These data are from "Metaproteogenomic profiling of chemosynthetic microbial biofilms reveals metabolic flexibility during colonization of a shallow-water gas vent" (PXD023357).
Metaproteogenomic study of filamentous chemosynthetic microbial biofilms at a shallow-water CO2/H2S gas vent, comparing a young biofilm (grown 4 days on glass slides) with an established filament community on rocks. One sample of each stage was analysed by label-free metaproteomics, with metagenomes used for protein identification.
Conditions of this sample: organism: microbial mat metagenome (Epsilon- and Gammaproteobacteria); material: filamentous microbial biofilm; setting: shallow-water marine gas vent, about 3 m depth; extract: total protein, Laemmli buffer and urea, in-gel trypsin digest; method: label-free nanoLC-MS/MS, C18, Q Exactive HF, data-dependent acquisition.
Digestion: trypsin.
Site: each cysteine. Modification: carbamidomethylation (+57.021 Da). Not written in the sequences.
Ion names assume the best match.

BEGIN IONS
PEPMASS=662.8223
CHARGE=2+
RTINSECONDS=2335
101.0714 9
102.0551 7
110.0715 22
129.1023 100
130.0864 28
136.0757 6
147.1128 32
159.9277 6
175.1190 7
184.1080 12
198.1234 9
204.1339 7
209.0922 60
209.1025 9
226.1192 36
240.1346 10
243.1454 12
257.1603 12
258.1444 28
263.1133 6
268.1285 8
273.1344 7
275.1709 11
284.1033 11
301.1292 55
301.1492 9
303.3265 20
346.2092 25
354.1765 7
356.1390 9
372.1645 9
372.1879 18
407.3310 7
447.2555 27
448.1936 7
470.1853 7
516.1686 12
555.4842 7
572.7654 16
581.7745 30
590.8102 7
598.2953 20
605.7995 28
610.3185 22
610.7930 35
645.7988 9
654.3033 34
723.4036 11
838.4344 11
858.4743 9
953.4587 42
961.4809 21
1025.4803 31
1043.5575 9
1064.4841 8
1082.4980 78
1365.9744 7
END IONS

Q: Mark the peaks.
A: 147.1128 is y1 +K, 275.1709 is y2 +Q, 346.2092 is y3 +A, 447.2555 is y4 +T, 610.3185 is y5 +Y, 723.4036 is y6 +L, 838.4344 is y7 +D, 953.4587 is y8 +D, 1082.4980 is y9 +E, 605.7995 is y10++ +K, 243.1454 is b2 +NK, 372.1879 is b3 +E, 129.1023 is y1-H2O, 130.0864 is y1-NH3, 257.1603 is y2-H2O, 258.1444 is y2-NH3, 1064.4841 is y9-H2O, 226.1192 is b2-NH3, 354.1765 is b3-H2O, 470.1853 is b4-NH3, 654.3033 is p-NH3++, 301.1492 is internal-TAQ, 101.0714 is immonium Q, 102.0551 is immonium E, 136.0757 is immonium Y

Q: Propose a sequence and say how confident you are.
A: NKEDDLYTAQK (confidence 0.99)

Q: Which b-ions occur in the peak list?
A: b2 and b3.

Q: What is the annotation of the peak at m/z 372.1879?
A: The m/z 372.1879 peak is b3, meaning the first 3 residues (NKE), charge 1+.

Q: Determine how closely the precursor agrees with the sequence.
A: The m/z calculates to 662.8226, so the error is -0.5 ppm.